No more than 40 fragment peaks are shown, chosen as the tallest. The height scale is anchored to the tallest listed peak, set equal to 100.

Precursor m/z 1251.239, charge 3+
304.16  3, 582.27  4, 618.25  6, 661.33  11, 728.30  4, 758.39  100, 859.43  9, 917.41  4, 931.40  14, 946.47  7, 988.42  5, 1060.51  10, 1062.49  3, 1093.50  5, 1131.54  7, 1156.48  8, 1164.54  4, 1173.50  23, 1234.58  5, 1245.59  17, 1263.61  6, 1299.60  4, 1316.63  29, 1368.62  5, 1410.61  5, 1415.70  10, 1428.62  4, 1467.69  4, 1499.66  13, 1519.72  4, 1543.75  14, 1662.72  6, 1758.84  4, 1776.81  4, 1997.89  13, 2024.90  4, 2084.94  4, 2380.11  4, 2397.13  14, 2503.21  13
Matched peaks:
304.16	y2 +ER
661.33	y5 +PPY
758.39	y6 +P
859.43	y7 +T
946.47	y8 +S
1060.51	y9 +N
1131.54	y10 +A
1245.59	y11 +N
1316.63	y12 +A
1415.70	y13 +V
1543.75	y15 +GA
1758.84	y17 +SQ
582.27	b6
988.42	b10
1173.50	b12 +GQ
1428.62	b15 +PSA
1499.66	b16 +A
1662.72	b17 +Y
1299.60	y12-NH3
728.30	b7-NH3
1156.48	b12-NH3
1410.61	b15-H2O
618.25	PGNAYD internal
Possible sequences:
* [Carbamidomethyl]-GQPGNAYDGAGQPSAAYLSMSQGAVANANSTPPPYER	0.60
* something else	0.40
Neutral mass: 3750.695 Da

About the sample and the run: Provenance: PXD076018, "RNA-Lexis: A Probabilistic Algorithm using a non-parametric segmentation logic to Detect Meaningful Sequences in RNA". The biological source of the sample is Homo sapiens. Cleavage enzyme: trypsin. Data were collected on Orbitrap Exploris 480. These are deconvoluted peaks, so an ion of higher charge, the precursor included, can appear at its 1+ m/z.